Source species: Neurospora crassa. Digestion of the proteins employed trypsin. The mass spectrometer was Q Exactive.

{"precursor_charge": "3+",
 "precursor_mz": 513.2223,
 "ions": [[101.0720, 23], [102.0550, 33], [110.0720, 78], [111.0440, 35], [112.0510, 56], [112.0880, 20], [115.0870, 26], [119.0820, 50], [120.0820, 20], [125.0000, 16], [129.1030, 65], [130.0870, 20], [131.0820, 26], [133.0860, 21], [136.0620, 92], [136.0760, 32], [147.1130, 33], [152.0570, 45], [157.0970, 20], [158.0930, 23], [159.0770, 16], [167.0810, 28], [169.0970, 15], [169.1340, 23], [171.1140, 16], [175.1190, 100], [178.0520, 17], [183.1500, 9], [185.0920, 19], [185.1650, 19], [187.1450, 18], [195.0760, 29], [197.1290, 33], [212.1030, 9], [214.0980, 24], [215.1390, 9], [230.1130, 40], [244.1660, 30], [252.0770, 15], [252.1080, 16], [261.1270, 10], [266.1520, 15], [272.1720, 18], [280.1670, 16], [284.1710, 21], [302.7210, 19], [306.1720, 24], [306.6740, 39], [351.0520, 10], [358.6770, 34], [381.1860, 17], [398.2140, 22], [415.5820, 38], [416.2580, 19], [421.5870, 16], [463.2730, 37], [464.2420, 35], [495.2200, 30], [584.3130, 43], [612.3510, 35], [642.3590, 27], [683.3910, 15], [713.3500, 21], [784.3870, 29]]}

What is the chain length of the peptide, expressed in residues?
Residues: 13.

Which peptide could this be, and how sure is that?
TQVS[Phospho]DDEATLNHK (95%)

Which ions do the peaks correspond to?
101.0720 [imm. Q]; 102.0550 [imm. E]; 110.0720 [imm. H]; 129.1030 [y1-H2O]; 130.0870 [y1-NH3]; 147.1130 [y1]; 212.1030 [b2-H2O]; 230.1130 [b2]; 284.1710 [y2]; 306.6740 [y5^2]; 381.1860 [y3-NH3]; 398.2140 [y3]; 612.3510 [y5]; 683.3910 [y6]

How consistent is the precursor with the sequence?
The computed m/z is 513.2225; the error is therefore -0.4 ppm.

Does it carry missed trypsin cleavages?
No.

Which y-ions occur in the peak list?
y1, y2, y3, y5 and y6.